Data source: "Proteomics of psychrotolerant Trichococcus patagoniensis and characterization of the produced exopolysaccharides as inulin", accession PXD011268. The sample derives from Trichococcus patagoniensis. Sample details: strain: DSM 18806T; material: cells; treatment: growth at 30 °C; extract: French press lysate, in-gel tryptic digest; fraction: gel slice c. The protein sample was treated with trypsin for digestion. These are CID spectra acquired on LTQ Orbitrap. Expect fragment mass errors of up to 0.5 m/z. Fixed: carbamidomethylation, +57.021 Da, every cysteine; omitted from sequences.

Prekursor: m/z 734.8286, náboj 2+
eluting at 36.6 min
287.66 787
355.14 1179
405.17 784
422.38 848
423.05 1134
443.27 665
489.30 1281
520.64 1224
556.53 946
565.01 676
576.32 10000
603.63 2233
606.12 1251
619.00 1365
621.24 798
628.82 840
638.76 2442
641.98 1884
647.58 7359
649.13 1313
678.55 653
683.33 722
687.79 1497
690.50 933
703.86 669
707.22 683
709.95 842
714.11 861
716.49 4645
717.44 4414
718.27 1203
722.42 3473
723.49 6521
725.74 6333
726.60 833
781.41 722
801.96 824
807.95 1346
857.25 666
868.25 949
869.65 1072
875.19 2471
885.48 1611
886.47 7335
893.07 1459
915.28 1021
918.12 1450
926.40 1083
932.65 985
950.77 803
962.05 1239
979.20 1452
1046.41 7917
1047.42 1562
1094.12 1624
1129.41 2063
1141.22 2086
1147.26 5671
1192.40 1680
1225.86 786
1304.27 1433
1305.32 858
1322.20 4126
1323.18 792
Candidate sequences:
  SSFTCYFSNDLK (firm)
Formula: C65H93N15O22S; Monoisotopic mass: 1467.6340 Da; Precursor error: +5.9 ppm; Bonds covered: 9 of 11; From protein: Uncharacterized protein (C8U37_10199, A0A2T5IR23); Protein positions: 283-294; Species: Trichococcus patagoniensis; Neutral mass: 1467.643 Da; Residues whose order the peaks leave open: D10-L11
Matched peaks:
mz,ion
489.30,y4
576.32,y5
723.49,y6
886.47,y7
1046.41,y8
1147.26,y9
647.58,y10++
423.05,b4
893.07,b7
1094.12,b9
1322.20,b11
868.25,y7-H2O
1129.41,y9-H2O
405.17,b4-H2O
565.01,b5-H2O
875.19,b7-H2O
1192.40,b10-NH3
1304.27,b11-H2O
725.74,precursor-H2O++
1047.42,y8 13C
1305.32,b11-H2O 13C
1323.18,b11 13C